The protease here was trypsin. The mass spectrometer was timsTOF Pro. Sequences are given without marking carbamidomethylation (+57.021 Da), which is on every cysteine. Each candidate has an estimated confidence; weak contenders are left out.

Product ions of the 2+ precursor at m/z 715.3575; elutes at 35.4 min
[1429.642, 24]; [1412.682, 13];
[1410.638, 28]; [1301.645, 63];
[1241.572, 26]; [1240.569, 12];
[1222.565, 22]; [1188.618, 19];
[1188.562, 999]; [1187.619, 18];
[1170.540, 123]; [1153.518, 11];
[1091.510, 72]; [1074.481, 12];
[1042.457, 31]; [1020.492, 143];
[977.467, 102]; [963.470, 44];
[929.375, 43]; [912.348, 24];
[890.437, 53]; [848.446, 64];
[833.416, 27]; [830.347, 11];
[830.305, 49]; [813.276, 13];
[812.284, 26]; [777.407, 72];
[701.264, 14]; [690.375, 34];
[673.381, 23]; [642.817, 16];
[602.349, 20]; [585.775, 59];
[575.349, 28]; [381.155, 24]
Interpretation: GAIPNSGCANEVIK (high)
Modified residues: only the fixed ones
Formula: C59H100N18O21S
Calculated mass: 1428.7031 Da
Matched intensity: 61%
Bonds covered: 8 of 13
Protein: Ig-like domain-containing protein (A0A8C9XT36)
Residues: 48-61
Observed mass: 1428.700 Da
Residues the ladder does not order: G1-A2, N10-K14
Fragment annotation: 585.78 y11-H2O 2+, 602.35 y5, 642.82 y12-NH3 2+, 673.38 y6, 833.42 y7, 890.44 y8, 977.47 y9, 1074.48 y10-NH3, 1091.51 y10, 1188.56 y11, 1301.65 y12
Another precursor seems to contribute: GMGYGDASDTVVTR [z=2] - 575.35 y5, 690.38 y6, 777.41 y7, 848.45 y8, 963.47 y9, 1020.49 y10, 1240.57 y12